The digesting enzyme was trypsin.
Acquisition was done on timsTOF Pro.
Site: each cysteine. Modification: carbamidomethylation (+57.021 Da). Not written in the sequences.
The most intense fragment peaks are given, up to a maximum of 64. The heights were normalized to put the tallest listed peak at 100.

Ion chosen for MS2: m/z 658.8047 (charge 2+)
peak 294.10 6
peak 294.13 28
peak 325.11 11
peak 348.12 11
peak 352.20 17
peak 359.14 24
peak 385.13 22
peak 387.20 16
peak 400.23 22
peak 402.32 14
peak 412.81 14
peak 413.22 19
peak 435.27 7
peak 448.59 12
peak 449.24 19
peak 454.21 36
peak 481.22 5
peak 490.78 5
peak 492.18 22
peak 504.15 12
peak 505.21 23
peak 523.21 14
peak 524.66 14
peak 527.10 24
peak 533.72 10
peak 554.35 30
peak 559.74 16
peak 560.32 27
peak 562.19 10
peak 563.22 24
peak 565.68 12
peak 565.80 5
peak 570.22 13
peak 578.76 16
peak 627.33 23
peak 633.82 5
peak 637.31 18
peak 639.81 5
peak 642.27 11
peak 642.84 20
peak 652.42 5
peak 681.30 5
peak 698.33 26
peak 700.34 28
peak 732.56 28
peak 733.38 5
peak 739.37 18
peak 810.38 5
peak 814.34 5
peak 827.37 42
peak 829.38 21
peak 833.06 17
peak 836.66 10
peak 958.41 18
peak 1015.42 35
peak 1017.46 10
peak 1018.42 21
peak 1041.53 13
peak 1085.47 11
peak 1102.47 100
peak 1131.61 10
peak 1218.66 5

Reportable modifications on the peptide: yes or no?
Nope.

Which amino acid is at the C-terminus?
It is arginine (R).

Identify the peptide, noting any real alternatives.
1. TLSGMESYCIR	almost certain

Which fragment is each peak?
| m/z | ion |
|---|---|
| 348.12 | MES internal |
| 681.30 | y5-NH3 |
| 698.33 | y5 |
| 827.37 | y6 |
| 958.41 | y7 |
| 1015.42 | y8 |
| 1102.47 | y9 |

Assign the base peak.
What appears at m/z 1102.47 is y9, namely the last 9 residues (SGMESYCIR), charge 1+.